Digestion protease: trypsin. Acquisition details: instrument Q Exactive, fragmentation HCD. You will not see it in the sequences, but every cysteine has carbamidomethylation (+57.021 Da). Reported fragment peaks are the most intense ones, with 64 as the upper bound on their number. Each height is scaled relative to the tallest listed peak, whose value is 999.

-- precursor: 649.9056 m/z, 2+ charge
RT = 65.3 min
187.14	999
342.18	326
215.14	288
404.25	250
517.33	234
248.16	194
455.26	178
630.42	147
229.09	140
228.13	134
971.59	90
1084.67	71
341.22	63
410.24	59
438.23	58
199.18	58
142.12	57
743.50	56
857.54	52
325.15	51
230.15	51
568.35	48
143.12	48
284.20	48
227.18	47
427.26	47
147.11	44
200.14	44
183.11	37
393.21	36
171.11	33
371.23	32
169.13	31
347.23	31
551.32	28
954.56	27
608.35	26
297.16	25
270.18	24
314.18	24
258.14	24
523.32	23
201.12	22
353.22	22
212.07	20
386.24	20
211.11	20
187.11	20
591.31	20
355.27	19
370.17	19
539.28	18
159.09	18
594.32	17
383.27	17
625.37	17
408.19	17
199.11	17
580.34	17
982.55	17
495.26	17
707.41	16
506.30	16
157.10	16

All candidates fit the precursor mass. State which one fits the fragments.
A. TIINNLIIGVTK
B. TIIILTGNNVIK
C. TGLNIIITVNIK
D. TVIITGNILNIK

Selected: A, TIINNLIIGVTK.

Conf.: near certain, 99%
Matched peaks: 143.12: int(IG-CO), 147.11: y1, 157.10: int(GV), 171.11: int(IG), 183.11: int(VT-H2O), 187.14: a2, 199.18: int(II-CO), 200.14: int(IN-CO), 201.12: int(VT), 215.14: b2, 227.18: int(II), 228.13: int(IN), 229.09: int(NN), 230.15: y2-H2O, 248.16: y2, 258.14: int(GVT), 270.18: int(IGV), 284.20: int(IIG), 341.22: int(IIN), 342.18: int(INN), 347.23: y3, 371.23: int(IGVT), 383.27: int(IIGV), 386.24: y4-H2O, 404.25: y4, 455.26: int(IINN), 517.33: y5, 539.28: b5-NH3, 630.42: y6, 743.50: y7, 857.54: y8, 954.56: y9-NH3, 971.59: y9, 1084.67: y10